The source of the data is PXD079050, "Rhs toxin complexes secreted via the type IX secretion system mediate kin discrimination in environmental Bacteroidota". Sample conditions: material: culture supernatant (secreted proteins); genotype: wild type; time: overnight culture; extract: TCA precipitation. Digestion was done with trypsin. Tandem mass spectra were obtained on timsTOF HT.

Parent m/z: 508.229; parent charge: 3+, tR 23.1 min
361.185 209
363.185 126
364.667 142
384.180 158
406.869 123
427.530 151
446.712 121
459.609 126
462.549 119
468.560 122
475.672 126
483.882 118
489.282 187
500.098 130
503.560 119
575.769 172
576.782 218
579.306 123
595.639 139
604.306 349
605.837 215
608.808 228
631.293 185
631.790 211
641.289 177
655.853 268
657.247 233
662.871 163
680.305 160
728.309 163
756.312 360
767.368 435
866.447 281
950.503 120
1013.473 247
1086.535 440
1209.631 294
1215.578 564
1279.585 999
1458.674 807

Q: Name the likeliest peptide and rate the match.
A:
1. GWEHM[+15.9949]VYDKADR | firm, 99%

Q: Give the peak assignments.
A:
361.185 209 y3
363.185 126 ?
364.667 142 ?
384.180 158 y9+++
406.869 123 ?
427.530 151 ?
446.712 121 ?
459.609 126 ?
462.549 119 ?
468.560 122 ?
475.672 126 ?
483.882 118 ?
489.282 187 y4
500.098 130 ?
503.560 119 ?
575.769 172 y9++
576.782 218 ?
579.306 123 ?
595.639 139 ?
604.306 349 y5
605.837 215 ?
608.808 228 ?
631.293 185 y10-H2O++
631.790 211 y10-H2O++ 13C
641.289 177 ?
655.853 268 ?
657.247 233 b5
662.871 163 ?
680.305 160 ?
728.309 163 ?
756.312 360 b6
767.368 435 y6
866.447 281 y7
950.503 120 ?
1013.473 247 y8
1086.535 440 y9-CH4SO
1209.631 294 ?
1215.578 564 y10-CH4SO
1279.585 999 y10
1458.674 807 ?